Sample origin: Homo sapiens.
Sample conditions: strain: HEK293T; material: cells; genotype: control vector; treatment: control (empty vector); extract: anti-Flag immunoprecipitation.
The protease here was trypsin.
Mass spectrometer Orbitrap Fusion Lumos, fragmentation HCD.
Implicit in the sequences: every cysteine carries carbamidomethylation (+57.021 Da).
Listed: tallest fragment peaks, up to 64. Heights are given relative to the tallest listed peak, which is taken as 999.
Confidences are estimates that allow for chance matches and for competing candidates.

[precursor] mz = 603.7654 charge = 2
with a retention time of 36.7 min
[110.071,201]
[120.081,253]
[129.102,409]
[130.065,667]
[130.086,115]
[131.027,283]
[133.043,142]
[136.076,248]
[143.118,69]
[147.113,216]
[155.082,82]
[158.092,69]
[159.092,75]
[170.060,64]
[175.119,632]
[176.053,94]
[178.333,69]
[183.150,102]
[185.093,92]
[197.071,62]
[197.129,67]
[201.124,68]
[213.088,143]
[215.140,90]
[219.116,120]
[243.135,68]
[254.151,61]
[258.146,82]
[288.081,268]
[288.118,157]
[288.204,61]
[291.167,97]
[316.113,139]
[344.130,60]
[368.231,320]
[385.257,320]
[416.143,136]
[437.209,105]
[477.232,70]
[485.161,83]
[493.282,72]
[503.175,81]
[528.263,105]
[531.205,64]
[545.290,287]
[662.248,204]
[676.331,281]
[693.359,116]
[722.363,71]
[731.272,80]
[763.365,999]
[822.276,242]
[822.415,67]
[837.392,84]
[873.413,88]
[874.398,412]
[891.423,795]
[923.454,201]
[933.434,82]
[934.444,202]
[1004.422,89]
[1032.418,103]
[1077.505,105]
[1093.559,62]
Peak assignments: no ion series assigned
Leading candidate: unidentified
Measured neutral mass: 1205.516 Da